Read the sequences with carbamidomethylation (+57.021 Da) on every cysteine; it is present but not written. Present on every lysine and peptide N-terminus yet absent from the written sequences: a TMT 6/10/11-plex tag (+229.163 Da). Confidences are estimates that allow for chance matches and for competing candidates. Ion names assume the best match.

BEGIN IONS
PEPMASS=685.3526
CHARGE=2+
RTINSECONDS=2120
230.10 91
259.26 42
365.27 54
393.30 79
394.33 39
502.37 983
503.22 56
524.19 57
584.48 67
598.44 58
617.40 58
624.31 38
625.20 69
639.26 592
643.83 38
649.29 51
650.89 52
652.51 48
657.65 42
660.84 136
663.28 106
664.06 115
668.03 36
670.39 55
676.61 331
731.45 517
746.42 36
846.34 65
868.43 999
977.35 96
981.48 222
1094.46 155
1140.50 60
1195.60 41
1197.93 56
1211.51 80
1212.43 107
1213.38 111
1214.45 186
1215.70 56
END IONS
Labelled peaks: [(259.26, "y2-NH3"), (365.27, "a1"), (393.30, "b1"), (502.37, "y4"), (503.22, "y4+i"), (524.19, "b2"), (617.40, "y5"), (639.26, "b3"), (676.61, "prec-H2O²⁺"), (731.45, "y6"), (846.34, "y7"), (868.43, "b5"), (977.35, "y8"), (981.48, "b6"), (1094.46, "b7"), (1195.60, "b8")]
Top hit: YMDNDLITR [99%]
Modifications: only the fixed ones; Molecular formula: C56[13C]4H97N14[15N]O19S; Matched intensity: 71%; Order taken from the database: none

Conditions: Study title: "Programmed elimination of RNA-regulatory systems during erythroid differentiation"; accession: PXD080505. Species in the dataset: Homo sapiens and Mus musculus. Conditions of this sample: material: sorted blood reticulocytes; method: TMT multiplexed, SPS-MS3 with FAIMS; fraction: BPRP fraction 12. The digest was prepared with trypsin. For these spectra the fragmentation method was CID. Fragments were measured at unit resolution, so match them within 0.5 m/z.